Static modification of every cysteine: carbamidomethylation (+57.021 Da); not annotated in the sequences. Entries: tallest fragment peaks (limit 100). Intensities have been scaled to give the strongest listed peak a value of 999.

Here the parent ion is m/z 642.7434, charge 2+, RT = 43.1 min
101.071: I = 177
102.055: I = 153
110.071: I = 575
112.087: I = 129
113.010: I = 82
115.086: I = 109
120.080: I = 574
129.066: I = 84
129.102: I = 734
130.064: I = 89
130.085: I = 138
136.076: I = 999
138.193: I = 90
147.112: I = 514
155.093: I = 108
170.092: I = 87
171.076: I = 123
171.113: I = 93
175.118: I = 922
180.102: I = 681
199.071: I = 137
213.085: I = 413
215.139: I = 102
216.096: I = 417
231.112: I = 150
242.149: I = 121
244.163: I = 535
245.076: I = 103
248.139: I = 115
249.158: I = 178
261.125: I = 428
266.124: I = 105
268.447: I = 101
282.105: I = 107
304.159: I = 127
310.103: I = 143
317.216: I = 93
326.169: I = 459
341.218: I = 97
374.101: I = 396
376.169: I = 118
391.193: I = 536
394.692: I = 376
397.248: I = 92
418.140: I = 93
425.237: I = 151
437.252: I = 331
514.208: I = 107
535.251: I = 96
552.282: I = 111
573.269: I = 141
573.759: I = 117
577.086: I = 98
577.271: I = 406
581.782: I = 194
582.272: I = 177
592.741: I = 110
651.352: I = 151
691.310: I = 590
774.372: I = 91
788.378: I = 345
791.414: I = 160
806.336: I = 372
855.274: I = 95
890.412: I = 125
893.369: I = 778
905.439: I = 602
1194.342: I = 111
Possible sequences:
1) EDM(ox)SDNWSER [99%]
Mods: oxidation on M3 | Formula: C50H73N15O23S | Monoisotopic mass: 1283.4724 Da | Intensity explained: 26% | Cleavages seen: 8 of 9 | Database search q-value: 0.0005 | Organism: Mytilus edulis | Precursor neutral mass: 1283.472 Da | Order taken from the database: E1-D2
Ion assignments:
- a1+, 102.06
- Imm-R-NH3, 112.09
- y1+, 175.12
- b2+, 245.08
- y2+, 304.16
- b3-H2O+, 374.10
- y3+, 391.19
- y4+, 577.27
- y5+, 691.31
- y6+, 806.34
- y7+, 893.37

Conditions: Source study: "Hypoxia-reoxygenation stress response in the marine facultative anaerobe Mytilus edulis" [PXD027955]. The sample was sourced from Mytilus edulis. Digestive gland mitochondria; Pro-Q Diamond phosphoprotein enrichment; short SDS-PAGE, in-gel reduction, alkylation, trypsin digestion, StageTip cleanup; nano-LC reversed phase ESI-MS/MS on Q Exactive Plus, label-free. The sample: material: digestive gland mitochondria; extract: phosphoprotein enrichment; treatment: normoxic control. Digestion enzyme: trypsin.